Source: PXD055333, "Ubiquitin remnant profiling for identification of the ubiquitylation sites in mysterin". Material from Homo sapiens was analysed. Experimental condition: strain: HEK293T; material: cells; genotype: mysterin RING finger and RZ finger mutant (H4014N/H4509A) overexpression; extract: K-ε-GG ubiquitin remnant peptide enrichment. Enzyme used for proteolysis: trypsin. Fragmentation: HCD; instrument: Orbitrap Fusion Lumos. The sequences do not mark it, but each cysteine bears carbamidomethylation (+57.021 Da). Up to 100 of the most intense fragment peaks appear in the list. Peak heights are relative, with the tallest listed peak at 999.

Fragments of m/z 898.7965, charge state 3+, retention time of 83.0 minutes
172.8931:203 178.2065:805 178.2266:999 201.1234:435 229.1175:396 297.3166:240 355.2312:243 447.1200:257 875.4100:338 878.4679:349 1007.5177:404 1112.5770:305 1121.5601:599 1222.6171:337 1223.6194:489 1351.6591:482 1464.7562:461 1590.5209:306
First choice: VENQYQLLK(gg)LETNEFQQLQSK
Confidence: strong, 90%
Alternative assignments: n/a
Modifications: a diglycine remnant of ubiquitin on K9
Calculated monoisotopic mass: 2693.3661 Da
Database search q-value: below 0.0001
Protein: Inhibitor of nuclear factor kappa-B kinase-interacting protein (IKBIP, Q70UQ0)
Location: 72-92
Protein's organism: Homo sapiens
Order not fixed by the main ion series: V1-E2, N3-Q4, Y5-L7, L8-K9, F15-K21
What each peak is:
| m/z | ion |
|---|---|
| 201.12 | a2 |
| 229.12 | b2 |
| 875.41 | b7 |
| 878.47 | y7 |
| 1007.52 | y8 |
| 1112.58 | y17(2+) |
| 1121.56 | y9 |
| 1222.62 | y10 |
| 1223.62 | y10 M+1 |
| 1351.66 | y11 |
| 1464.76 | y12 |